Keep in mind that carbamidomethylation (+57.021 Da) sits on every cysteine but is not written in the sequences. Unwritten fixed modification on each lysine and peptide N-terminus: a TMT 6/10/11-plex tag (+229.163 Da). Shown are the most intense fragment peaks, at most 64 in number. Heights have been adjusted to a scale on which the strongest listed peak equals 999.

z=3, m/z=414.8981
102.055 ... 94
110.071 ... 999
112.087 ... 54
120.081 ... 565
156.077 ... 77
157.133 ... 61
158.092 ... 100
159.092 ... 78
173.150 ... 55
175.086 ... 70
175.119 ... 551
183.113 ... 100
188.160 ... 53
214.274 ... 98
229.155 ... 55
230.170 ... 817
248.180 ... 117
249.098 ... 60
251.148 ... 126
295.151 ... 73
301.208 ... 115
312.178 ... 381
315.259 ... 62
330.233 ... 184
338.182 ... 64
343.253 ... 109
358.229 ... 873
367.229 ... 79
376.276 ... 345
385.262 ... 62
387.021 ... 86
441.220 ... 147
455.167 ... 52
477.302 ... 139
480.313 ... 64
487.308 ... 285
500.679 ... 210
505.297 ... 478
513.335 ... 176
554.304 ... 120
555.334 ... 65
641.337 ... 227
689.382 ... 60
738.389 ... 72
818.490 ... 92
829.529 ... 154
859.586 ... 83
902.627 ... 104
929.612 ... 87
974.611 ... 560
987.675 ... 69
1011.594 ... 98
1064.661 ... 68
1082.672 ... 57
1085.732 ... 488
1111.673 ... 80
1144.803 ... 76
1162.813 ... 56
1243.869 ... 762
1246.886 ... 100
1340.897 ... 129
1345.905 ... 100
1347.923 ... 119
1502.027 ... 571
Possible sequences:
- QFPSLEHR 0.99
Modified residues: only the fixed ones
Chemical formula: C53[13C]4H88N15[15N]O15
Precursor error: +0.4 ppm
Intensity explained: 47%
Observed mass: 1241.672 Da
Order taken from the database: none
Annotated peaks: 110.071 imm(H) | 358.229 b1 | 230.170 intact tag | 120.081 imm(F) | 175.119 y1 | 505.297 b2 | 312.178 y2 | 641.337 y5 | 330.233 a1 | 441.220 y3 | 477.302 a2 | 554.304 y4 | 158.092 y1-NH3 | 102.055 imm(E) | 295.151 y2-NH3 | 738.389 y6 | 689.382 b4 | 112.087 imm(R-NH3)

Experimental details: The sample was taken from Homo sapiens. Conditions of this sample: material: esophageal biopsy; multiplexed: Barrett's esophagus, paired adjacent normal and non-Barrett's control biopsies. Cleavage enzyme: trypsin. Recorded on Q Exactive HF-X. Processing: isotope clusters collapsed and converted to charge 1; other peaks left as measured.